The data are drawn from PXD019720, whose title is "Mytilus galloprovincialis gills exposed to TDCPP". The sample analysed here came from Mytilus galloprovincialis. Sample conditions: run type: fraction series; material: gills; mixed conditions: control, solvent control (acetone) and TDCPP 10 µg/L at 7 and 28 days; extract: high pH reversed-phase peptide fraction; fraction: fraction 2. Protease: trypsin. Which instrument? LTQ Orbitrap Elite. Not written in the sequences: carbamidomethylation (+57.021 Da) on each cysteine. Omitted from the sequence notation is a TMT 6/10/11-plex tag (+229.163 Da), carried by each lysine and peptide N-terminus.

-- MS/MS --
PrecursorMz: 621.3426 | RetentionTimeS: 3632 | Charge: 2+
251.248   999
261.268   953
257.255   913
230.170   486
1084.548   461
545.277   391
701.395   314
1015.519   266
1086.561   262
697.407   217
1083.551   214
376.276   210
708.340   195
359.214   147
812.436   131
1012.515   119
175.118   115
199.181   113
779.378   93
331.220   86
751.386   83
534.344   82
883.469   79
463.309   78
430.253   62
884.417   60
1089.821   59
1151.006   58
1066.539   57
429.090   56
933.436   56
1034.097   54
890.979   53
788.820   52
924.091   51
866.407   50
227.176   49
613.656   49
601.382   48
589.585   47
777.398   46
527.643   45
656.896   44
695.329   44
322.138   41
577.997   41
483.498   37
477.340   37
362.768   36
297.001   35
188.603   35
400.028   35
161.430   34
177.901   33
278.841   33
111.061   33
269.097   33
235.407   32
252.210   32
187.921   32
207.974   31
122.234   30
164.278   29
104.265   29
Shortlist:
1. EADYASK (confidence 98%)
Modifications: only the fixed ones
Elemental formula: C49[13C]8H90N10[15N]2O18
Explained intensity: 28%
Species: Mytilus galloprovincialis
Order taken from the database: none
Fragment assignments: 376.28: y(1), 463.31: y(2), 534.34: y(3), 697.41: y(4), 812.44: y(5), 883.47: y(6), 359.21: b(1), 430.25: b(2), 545.28: b(3), 708.34: b(4), 779.38: b(5), 866.41: b(6), 331.22: a(1), 751.39: a(5), 322.14: int YAS, 230.17: whole tag